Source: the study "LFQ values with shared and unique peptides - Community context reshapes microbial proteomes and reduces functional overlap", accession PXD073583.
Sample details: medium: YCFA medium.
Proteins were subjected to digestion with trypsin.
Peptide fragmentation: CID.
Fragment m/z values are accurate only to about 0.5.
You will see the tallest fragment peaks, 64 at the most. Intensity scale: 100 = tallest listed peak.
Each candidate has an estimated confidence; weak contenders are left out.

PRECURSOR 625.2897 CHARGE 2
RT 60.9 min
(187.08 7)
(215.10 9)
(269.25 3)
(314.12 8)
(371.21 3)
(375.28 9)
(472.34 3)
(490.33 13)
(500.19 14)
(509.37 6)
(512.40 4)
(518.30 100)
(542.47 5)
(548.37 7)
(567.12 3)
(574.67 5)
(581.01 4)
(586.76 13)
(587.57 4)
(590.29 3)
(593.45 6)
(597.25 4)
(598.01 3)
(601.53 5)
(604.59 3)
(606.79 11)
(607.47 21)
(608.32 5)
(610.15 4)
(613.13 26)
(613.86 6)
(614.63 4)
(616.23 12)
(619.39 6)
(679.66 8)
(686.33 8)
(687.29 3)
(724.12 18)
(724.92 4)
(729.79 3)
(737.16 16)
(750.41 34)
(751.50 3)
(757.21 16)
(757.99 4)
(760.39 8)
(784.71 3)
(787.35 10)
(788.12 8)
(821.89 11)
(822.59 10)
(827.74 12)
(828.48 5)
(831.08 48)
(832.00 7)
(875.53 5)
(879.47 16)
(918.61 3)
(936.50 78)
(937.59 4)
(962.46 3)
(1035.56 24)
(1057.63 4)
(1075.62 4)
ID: DVVGEMEDSIR (0.99)
Modifications: none
Monoisotopic mass: 1248.5656 Da
Precursor mass error: -0.6 ppm
Intensity explained: 51%
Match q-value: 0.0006
Protein match: alpha-L-fucosidase (SAMN02745229_02851, A0A1M5ZZM6)
Location: 147-157
Observed mass: 1248.565 Da
Residues whose order the peaks leave open: D1-V2
Peak assignments:
187.08 a2
215.10 b2
314.12 b3
371.21 b4
375.28 y3
490.33 y4
500.19 b5
518.30 y9^2+
616.23 precursor-H2O^2+
619.39 y5
750.41 y6
751.50 y6 M+1
760.39 b7
875.53 b8
879.47 y7
936.50 y8
937.59 y8 M+1
962.46 b9
1035.56 y9
1057.63 b10-H2O
1075.62 b10